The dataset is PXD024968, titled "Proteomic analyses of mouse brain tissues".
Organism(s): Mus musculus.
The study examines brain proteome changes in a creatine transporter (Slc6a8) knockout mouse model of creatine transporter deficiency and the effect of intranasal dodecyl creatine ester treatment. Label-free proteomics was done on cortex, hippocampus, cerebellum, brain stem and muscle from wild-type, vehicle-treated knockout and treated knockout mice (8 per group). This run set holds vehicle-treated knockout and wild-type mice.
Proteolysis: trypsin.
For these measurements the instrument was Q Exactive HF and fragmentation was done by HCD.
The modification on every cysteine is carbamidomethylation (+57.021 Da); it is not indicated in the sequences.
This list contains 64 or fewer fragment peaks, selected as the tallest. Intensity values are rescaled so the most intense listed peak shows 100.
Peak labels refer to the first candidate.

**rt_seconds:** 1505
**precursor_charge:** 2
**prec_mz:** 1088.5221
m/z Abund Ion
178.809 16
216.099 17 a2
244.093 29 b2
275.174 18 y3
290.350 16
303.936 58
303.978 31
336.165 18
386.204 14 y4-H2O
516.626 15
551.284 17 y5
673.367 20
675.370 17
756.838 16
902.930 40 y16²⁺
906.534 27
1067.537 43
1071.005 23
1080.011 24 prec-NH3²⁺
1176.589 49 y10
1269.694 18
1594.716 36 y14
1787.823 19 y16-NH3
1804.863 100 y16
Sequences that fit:
1. NEKPLTSDDHCSLKFEAGK, probability 0.90
Mods: only the fixed ones; Precursor mass error: +1.4 ppm; Source protein: Myomesin-1 (Myom1, Q62234); Location: 1591-1609; Species: Mus musculus; Residues whose order the peaks leave open: N1-E2, P4-L5, T6-D9, H10-K14, F15-E16, A17-K19